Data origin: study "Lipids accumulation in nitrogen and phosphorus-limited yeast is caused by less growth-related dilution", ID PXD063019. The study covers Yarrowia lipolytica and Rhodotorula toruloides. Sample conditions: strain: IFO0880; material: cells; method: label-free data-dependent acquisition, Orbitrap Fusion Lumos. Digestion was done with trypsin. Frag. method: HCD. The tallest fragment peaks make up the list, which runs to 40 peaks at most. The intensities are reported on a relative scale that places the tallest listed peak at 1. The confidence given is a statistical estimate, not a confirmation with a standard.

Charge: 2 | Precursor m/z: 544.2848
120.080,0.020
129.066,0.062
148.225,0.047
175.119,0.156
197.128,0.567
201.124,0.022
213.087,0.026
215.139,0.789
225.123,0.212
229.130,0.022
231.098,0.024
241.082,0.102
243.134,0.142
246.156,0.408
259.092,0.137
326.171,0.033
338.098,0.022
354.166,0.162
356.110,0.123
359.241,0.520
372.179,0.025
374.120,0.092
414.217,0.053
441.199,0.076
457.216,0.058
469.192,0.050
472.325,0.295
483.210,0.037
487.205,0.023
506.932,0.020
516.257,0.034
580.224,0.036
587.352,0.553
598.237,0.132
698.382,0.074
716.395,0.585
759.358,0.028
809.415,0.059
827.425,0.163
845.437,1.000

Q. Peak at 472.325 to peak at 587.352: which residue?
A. The match is aspartate (D): gap 115.027, residue mass 115.027.

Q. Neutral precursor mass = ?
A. Computed: 1086.555 Da. Method: (m/z − 1.00728) × 2.

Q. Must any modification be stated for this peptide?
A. No modification to report.

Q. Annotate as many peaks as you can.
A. 845.437 is y7+, 215.139 is a2+, 716.395 is y6+, 587.352 is y5+, 359.241 is y3+, 246.156 is y2+, 472.325 is y4+, 225.123 is b2-H2O+, 827.425 is y7-H2O+, 354.166 is b3-H2O+, 175.119 is y1+, 243.134 is b2+, 259.092 is EE internal, 598.237 is b5-H2O+, 356.110 is EED-H2O internal, 241.082 is EE-H2O internal, 374.120 is EED internal, 698.382 is y6-H2O+, 414.217 is y7-H2O++, 483.210 is b4-H2O+, 372.179 is b3+, 231.098 is EE-CO internal, 487.205 is IEED internal, 229.130 is y2-NH3+

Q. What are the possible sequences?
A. EIEEDIIAR
Confidence: 0.99
Next best: -

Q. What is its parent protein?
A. Phosphopantothenate-cysteine ligase (Rt10032_c02g1026, A0A511K9K0, Rhodotorula toruloides), residues 359 to 367 (not unique: other genes encoding it, 2).

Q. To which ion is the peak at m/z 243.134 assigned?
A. m/z 243.134 = b2+; the first 2 residues (EI), charge 1+.

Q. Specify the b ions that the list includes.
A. b2 and b3.